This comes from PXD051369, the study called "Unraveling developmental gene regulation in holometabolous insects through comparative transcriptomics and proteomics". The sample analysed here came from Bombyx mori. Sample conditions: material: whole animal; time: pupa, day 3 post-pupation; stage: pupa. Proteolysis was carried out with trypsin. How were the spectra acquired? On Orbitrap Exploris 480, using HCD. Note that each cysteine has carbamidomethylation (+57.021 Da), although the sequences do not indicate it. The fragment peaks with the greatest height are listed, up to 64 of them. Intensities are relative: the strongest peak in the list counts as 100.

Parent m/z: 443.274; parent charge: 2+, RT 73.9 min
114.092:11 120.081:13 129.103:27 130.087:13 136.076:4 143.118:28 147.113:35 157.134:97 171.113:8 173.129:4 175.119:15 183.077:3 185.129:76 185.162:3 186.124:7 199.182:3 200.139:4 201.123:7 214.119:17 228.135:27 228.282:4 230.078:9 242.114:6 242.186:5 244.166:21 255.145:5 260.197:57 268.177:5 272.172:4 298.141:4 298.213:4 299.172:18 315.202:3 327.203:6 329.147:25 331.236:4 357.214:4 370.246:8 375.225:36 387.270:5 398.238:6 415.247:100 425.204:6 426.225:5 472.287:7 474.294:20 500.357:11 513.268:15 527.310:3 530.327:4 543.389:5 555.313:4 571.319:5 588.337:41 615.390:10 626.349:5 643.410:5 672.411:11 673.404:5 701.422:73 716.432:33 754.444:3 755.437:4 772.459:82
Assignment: IALNVDLK (prob. 0.99)
Chemical formula: C40H72N10O12; Calculated mass: 884.5331 Da; Intensity explained: 63%; Cleavages seen: 7 of 7; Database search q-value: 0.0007; Order not shown by the fragments: none
Matched peaks:
ion	m/z
y(1) +K	147.113
y(2) +L	260.197
y(3) +D	375.225
y(4) +V	474.294
y(5) +N	588.337
y(6) +L	701.422
y(7) +A	772.459
b(2) +IA	185.129
b(3) +L	298.213
b(6) +NVD	626.349
y(1)-H2O	129.103
y(1)-NH3	130.087
y(2)-H2O	242.186
y(3)-H2O	357.214
y(7)-H2O	754.444
y(7)-NH3	755.437
a(2)	157.134
NV-CO internal	186.124
LN-CO internal	200.139
NV internal	214.119
LN internal	228.135
ALN internal	299.172
LNV internal	327.203
NVD internal	329.147
ALNV internal	398.238